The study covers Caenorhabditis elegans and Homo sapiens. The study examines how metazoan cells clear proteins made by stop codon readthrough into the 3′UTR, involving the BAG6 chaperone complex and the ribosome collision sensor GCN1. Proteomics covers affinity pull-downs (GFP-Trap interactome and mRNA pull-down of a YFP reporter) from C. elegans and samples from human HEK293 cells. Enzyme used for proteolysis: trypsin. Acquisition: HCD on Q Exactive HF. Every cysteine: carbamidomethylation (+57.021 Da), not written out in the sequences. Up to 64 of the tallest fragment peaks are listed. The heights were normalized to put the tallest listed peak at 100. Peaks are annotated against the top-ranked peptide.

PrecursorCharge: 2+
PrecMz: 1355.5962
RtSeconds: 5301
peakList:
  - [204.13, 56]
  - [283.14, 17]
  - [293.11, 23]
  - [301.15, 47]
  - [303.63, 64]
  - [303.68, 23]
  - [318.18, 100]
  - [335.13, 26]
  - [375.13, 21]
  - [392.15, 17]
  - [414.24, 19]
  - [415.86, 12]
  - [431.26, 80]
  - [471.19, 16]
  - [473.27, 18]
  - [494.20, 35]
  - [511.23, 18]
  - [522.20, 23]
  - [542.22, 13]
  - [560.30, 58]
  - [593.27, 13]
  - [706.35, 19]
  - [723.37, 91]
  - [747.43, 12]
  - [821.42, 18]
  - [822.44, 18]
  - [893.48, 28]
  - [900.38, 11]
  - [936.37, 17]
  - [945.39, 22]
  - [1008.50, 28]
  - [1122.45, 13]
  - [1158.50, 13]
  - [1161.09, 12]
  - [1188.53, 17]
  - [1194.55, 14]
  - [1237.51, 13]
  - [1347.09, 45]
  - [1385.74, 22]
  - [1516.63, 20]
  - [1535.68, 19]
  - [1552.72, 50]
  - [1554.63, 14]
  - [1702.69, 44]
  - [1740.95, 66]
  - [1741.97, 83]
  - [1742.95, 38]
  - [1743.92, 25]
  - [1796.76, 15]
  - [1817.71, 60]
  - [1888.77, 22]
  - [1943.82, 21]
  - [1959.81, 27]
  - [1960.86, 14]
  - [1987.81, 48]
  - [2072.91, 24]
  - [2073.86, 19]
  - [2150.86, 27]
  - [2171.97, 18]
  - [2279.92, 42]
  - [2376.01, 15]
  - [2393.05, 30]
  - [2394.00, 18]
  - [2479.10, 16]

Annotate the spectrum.
204.13: y2, 318.18: y3, 431.26: y4, 560.30: y5, 723.37: y6, 822.44: y7, 893.48: y8, 1008.50: y9, 1194.55: y11, 1552.72: y14, 2072.91: y18, 2171.97: y19, 1188.53: y21++, 335.13: b3, 392.15: b4, 1516.63: b13, 1702.69: b15, 1817.71: b16, 1888.77: b17, 1987.81: b18, 2150.86: b19, 2279.92: b20, 2393.05: b21, 301.15: y3-NH3, 414.24: y4-NH3, 706.35: y6-NH3, 1535.68: y14-NH3, 375.13: b4-NH3, 522.20: b5-NH3, 900.38: b16-H2O++, 936.37: b17-NH3++, 2376.01: b21-NH3, 1347.09: p-NH3++, 293.11: internal-YE

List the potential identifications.
NGYGFVEFEDSRDADDAVYELNGK - 99%

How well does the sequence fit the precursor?
The calculated m/z equals 1355.5988; accordingly, the error equals -1.9 ppm.